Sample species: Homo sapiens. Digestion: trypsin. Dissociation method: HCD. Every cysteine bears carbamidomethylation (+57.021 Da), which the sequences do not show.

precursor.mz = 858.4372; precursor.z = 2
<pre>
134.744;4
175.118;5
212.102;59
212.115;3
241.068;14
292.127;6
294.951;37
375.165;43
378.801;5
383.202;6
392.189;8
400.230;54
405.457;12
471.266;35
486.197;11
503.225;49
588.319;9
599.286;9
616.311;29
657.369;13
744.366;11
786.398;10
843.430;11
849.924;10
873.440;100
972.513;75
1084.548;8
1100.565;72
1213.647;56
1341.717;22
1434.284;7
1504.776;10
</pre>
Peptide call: PNYQLQVSESVAPGAR 0.99
Mods: none
Formula: C74H118N22O25
Calculated mass: 1714.8638 Da
Explained intensity: 87%
Backbone bonds with an ion: 11 of 15
Source protein: Protocadherin alpha-C2 (PCDHAC2, Q9Y5I4)
Protein positions: 151-166
Order not fixed by the main ion series: P1-N2, S10-V11, P13-A15
Peak identities:
mz,ion
873.440,y(9)
972.513,y(10)
1100.565,y(11)
212.102,b(2)
1213.647,y(12)
400.230,y(4)
503.225,b(4)
375.165,b(3)
471.266,y(5)
616.311,b(5)
1341.717,y(13)
657.369,y(7)
744.366,b(6)
843.430,b(7)
486.197,b(4)-NH3
1504.776,y(14)
849.924,p-NH3++
786.398,y(8)
599.286,b(5)-NH3
292.127,internal YQ
383.202,y(4)-NH3
175.118,y(1)